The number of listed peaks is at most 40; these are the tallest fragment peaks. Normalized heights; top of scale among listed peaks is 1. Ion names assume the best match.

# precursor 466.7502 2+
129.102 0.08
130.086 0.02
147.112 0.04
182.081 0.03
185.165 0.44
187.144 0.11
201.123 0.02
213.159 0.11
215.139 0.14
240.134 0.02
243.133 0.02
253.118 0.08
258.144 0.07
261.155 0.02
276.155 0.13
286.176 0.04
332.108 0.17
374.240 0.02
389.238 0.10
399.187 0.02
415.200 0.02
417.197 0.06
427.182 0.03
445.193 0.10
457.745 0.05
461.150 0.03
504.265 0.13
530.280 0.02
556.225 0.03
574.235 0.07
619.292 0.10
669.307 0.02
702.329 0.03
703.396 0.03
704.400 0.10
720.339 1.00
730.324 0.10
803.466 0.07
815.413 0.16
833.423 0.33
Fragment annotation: [(147.112, "y1 +K"), (276.155, "y2 +E"), (389.238, "y3 +I"), (504.265, "y4 +D"), (619.292, "y5 +D"), (720.339, "y6 +T"), (833.423, "y7 +L"), (213.159, "b2 +VL"), (129.102, "y1-H2O"), (130.086, "y1-NH3"), (258.144, "y2-H2O"), (702.329, "y6-H2O"), (815.413, "y7-H2O"), (185.165, "a2"), (457.745, "prec-H2O++"), (187.144, "int(LT-CO)"), (215.139, "int(LT)"), (243.133, "int(IE)"), (332.108, "int(TDD)"), (445.193, "int(LTDD)")]
Match: VLTDDIEK, 0.99
Molecular formula: C40H69N9O16 | Bonds covered: 7 of 7 | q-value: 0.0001 | Protein match: Arginine--tRNA ligase (argS, Q932F6) | Protein positions: 516-523 | Organism: Staphylococcus aureus | Observed mass: 931.486 Da

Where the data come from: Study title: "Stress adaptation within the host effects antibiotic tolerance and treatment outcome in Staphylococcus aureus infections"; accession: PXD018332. The sample under study is from Staphylococcus aureus. Experimental condition: extract: insoluble protein fraction, trypsin digest. The sample was digested using trypsin. Analysis was carried out on Q Exactive.